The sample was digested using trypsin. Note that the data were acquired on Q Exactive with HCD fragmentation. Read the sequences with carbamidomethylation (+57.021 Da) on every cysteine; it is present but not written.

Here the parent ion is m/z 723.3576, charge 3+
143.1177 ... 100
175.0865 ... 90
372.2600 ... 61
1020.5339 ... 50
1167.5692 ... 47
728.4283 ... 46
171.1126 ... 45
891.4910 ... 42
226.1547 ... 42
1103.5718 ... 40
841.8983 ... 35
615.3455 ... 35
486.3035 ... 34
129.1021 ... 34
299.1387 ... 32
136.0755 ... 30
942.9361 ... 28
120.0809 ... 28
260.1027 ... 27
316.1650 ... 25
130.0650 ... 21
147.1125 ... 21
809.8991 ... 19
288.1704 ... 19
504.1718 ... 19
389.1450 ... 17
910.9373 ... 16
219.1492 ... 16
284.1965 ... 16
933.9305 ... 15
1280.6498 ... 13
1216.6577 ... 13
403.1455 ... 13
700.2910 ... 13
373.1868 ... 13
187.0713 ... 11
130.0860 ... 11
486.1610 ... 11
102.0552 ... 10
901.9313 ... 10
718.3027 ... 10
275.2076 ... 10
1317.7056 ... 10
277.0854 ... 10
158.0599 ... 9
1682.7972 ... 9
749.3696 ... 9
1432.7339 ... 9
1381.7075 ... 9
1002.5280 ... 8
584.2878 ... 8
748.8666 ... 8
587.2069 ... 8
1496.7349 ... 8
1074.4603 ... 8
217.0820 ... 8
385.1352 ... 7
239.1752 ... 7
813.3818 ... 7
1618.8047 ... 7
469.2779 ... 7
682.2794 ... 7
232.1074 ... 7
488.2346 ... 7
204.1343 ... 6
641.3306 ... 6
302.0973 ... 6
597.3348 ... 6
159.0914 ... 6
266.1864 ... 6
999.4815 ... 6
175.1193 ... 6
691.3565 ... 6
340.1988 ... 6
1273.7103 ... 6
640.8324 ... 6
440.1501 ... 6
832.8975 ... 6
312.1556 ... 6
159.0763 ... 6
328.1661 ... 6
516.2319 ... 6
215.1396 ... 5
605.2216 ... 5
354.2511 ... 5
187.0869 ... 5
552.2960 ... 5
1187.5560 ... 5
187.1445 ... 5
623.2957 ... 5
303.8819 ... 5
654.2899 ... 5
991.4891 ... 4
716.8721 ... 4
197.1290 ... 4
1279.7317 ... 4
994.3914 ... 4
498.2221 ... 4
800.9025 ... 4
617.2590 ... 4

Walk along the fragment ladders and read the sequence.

The precursor ion (m/z 723.3576, charge 3+) has a neutral mass of 2167.051 Da.

y fragments, read from the C-terminus, starting with one water and one proton (19.018):
y1 147.1125: +128.0947 = K
y2 275.2076: +128.0951 = K
y3 372.2600: +97.0524 = P
y4 486.3035: +114.0435 = N
y5 615.3455: +129.0420 = E
y6 728.4283: +113.0828 = L/I
y7 891.4910: +163.0627 = Y
y8 1020.5339: +129.0429 = E
y9 1167.5692: +147.0353 = M(+15.99)
y10 1280.6498: +113.0806 = L/I
y11 1381.7075: +101.0577 = T
y12 1496.7349: +115.0274 = D
y? 1682.7972: +186.0623 = a gap (could be W, or A + D, or E + G, in either order)
Gap from the last y ion to MH+: 485.26 = an unresolved gap

The b ladder begins at 1.007 (a proton) and is read from the N-terminus:
b2 171.1126: +170.1053 = a gap (could be A + V, or G + L/I, in either order)
b3 284.1965: +113.0839 = L/I

Between the cleavages of b 284.1965 and y 1682.7972, by the precursor mass: 202.07 = a gap (could be A + M, or D + S, in either order)

These steps get as far as <gap 170.1053>L<gap 202.07><gap 186.0623>DTLM[+15.9949]EYLENPKK, leaving the gaps open. L is written for L/I.

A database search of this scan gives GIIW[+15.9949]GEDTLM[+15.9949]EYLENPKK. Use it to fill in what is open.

Gap 170.1053 -> GI (170.106)
Gap 202.07 -> W[+15.9949] (202.074)
Gap 186.0623 -> GE (186.064)
The whole peptide comes to 2167.051 Da, against 2167.051 measured.

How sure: probable, 90%
Matched peaks: 147.1125: y1; 275.2076: y2; 372.2600: y3; 486.3035: y4; 615.3455: y5; 728.4283: y6; 891.4910: y7; 1020.5339: y8; 1167.5692: y9; 584.2878: y9^2+; 1280.6498: y10; 640.8324: y10^2+; 1381.7075: y11; 691.3565: y11^2+; 1496.7349: y12; 748.8666: y12^2+; 813.3818: y13^2+; 1682.7972: y14; 841.8983: y14^2+; 942.9361: y15^2+; 999.4815: y16^2+; 171.1126: b2; 284.1965: b3; 129.1021: y1-H2O; 130.0860: y1-NH3; 354.2511: y3-H2O; 469.2779: y4-NH3; 597.3348: y5-H2O; 1002.5280: y8-H2O; 1103.5718: y9-CH4SO; 1216.6577: y10-CH4SO; 1317.7056: y11-CH4SO; 1432.7339: y12-CH4SO; 716.8721: y12-CH4SO^2+; 809.8991: y14-CH4SO^2+; 832.8975: y14-H2O^2+; 910.9373: y15-CH4SO^2+; 933.9305: y15-H2O^2+; 266.1864: b3-H2O; 143.1177: a2; 159.0763: int. GE-CO; 187.0713: int. GE; 187.1445: int. TL-CO; 197.1290: int. TL-H2O; 215.1396: int. TL; 217.0820: int. DT; 226.1547: int. PK; 232.1074: int. W[+15.9949]G-CO; 260.1027: int. W[+15.9949]G; 277.0854: int. M[+15.9949]E; 288.1704: int. IW[+15.9949]-CO; 302.0973: int. GED; 316.1650: int. IW[+15.9949]; 340.1988: int. NPK; 373.1868: int. IW[+15.9949]G; 389.1450: int. W[+15.9949]GE; 403.1455: int. GEDT; 440.1501: int. M[+15.9949]EY; 504.1718: int. W[+15.9949]GED; 102.0552: E immonium; 136.0755: Y immonium; 159.0914: W immonium; 641.3306: y10^2+ isotope; 749.3696: y12^2+ isotope